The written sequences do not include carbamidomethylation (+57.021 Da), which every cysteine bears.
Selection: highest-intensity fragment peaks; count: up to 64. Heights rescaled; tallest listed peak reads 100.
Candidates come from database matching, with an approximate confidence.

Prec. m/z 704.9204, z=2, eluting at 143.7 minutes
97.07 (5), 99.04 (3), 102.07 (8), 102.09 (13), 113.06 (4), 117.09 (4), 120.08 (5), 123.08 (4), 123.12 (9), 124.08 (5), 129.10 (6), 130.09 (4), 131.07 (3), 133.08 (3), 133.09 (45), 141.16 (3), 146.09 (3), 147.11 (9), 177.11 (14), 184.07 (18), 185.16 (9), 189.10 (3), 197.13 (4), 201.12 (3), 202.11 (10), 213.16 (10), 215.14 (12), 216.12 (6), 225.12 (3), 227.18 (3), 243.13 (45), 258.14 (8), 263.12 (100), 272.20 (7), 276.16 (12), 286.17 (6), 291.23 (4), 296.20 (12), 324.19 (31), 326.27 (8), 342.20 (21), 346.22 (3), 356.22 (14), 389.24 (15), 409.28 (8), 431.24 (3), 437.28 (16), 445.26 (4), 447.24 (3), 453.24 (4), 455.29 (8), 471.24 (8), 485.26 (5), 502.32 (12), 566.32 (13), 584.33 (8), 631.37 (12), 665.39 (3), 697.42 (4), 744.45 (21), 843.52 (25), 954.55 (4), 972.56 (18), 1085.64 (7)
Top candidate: [Gln->pyro-Glu]-QLVLEVIELLEK
Est. probability: 99%
Alternative assignments: none
Theoretical neutral mass: 1407.8225 Da | Taxon: Caenorhabditis elegans
Assigned peaks:
m/z 129.10: y1-H2O
m/z 130.09: y1-NH3
m/z 147.11: y1
m/z 197.13: a2
m/z 225.12: b2
m/z 258.14: y2-H2O
m/z 276.16: y2
m/z 296.20: a3
m/z 324.19: b3
m/z 342.20: int VLE
m/z 356.22: int IEL
m/z 389.24: y3
m/z 409.28: a4
m/z 437.28: b4
m/z 455.29: int LVLE
m/z 471.24: int EVIE
m/z 485.26: int ELLE
m/z 502.32: y4
m/z 566.32: b5
m/z 631.37: y5
m/z 665.39: b6
m/z 744.45: y6
m/z 843.52: y7
m/z 954.55: y8-H2O
m/z 972.56: y8
m/z 1085.64: y9

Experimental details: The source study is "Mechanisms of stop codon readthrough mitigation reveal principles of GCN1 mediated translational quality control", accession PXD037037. Organisms in this study: Caenorhabditis elegans and Homo sapiens. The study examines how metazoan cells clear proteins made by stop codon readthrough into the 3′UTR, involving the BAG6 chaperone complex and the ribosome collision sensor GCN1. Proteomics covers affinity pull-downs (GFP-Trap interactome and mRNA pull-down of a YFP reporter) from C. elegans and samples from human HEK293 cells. Protease used: trypsin. Mass spectrometer: Q Exactive HF. Fragmentation method: HCD.